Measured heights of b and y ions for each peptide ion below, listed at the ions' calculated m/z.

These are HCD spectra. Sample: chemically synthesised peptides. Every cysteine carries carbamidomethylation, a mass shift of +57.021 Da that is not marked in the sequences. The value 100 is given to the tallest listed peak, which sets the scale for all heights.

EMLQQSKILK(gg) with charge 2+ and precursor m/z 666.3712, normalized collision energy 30
261.090	59	b2
261.156	100	y1
374.174	11	b3
374.240	48	y2
479.788	6	y7^2+
487.324	12	y3
502.233	6	b4
536.330	10	y8^2+
601.850	1	y9^2+
615.419	14	y4
630.292	5	b5
702.451	47	y5
717.324	4	b6
830.509	46	y6
845.419	4	b7

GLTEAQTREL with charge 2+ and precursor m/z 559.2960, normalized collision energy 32
132.102	6	y1
171.113	22	b2
272.160	13	b3
401.203	3	b4
417.246	10	y3
474.243	2	y8^2+
518.293	30	y4
646.352	44	y5
717.389	100	y6
846.432	46	y7
857.448	5	b8
947.479	44	y8
986.490	3	b9

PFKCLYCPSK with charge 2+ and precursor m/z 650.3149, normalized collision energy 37
147.113	27	y1
234.145	32	y2
245.128	21	b2
331.198	100	y3
373.223	10	b3
464.207	6	y7^2+
491.228	50	y4
528.254	14	y8^2+
533.254	10	b4
601.788	5	y9^2+
646.338	5	b5
654.292	27	y5
767.376	25	y6
809.401	5	b6
927.406	59	y7
969.432	4	b7
1055.501	26	y8
1202.570	11	y9

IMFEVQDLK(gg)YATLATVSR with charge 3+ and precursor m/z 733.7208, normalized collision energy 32
175.119	15	y1
245.132	44	b2
262.151	10	y2
361.219	10	y3
392.200	8	b3
462.267	38	y4
521.243	12	b4
533.304	71	y5
612.341	9	y10^2+
620.311	8	b5
646.388	45	y6
668.883	3	y11^2+
747.436	67	y7
790.426	7	y13^2+
818.473	73	y8
833.929	3	b13^2+
839.960	7	y14^2+
863.397	9	b7
904.481	4	y15^2+
969.506	5	b16^2+
976.481	7	b8
978.015	18	y16^2+
981.536	100	y9
1043.536	4	y17^2+
1223.674	31	y10
1336.758	12	y11
1451.785	15	y12
1579.844	6	y13

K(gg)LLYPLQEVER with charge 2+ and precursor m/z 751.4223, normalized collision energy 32
175.119	5	y1
304.162	1	y2
356.229	12	b2
403.230	3	y3
435.738	2	y7^2+
469.313	27	b3
517.269	1	y8^2+
532.273	3	y4
632.377	15	b4
660.331	4	y5
773.415	3	y6
870.468	100	y7
1033.531	55	y8
1146.615	68	y9
1259.699	13	y10